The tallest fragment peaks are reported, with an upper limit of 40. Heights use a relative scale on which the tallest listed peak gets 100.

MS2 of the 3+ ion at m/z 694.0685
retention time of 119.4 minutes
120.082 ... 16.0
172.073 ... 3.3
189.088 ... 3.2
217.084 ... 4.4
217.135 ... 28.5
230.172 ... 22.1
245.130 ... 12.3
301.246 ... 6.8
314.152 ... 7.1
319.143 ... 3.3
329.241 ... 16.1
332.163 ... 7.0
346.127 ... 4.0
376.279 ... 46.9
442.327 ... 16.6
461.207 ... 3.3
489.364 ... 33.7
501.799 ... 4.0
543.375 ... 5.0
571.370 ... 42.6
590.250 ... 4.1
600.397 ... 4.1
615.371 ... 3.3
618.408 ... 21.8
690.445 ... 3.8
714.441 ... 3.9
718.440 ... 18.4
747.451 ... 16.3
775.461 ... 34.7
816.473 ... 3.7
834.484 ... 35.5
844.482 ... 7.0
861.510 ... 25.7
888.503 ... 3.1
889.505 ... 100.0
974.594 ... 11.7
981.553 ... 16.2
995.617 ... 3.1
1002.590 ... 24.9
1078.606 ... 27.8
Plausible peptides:
1. (+229.16)-VLEFGNLPFSEEIK(+229.16) | high
Theoretical neutral mass: 2079.1658 Da | Share of listed intensity explained: 96% | Bond coverage: 13 of 13 | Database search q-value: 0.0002 | Observed mass: 2079.184 Da | Order not shown by the fragments: none
Ions assigned: y1+ = 376.279; y2+ = 489.364; y3+ = 618.408; y4+ = 747.451; y5+ = 834.484; y6+ = 981.553; y7+ = 1078.606; b1+ = 329.241; b2+ = 442.327; b3+ = 571.370; b4+ = 718.440; b5+ = 775.461; b6+ = 889.505; b7+ = 1002.590; y3-H2O+ = 600.397; y5-H2O+ = 816.473; a1+ = 301.246; a3+ = 543.375; a4+ = 690.445; a6+ = 861.510; a7+ = 974.594; int GN = 172.073; int SE-CO = 189.088; int SE = 217.084; int PF-CO = 217.135; int PF = 245.130; int PFS-H2O = 314.152; int FGN = 319.143; int PFS = 332.163; int SEE = 346.127; int PFSE = 461.207; int PFSEE = 590.250; immonium F = 120.082; whole tag = 230.172

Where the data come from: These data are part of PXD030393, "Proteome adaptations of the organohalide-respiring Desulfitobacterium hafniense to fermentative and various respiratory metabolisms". The sample comes from Desulfitobacterium hafniense DCB-2. Experimental condition: strain: DCB-2; material: cells; extract: OFF-Gel peptide fraction; fraction: 01. Digestion of the proteins employed trypsin. MS2 spectra: HCD, acquired on Orbitrap Fusion Lumos.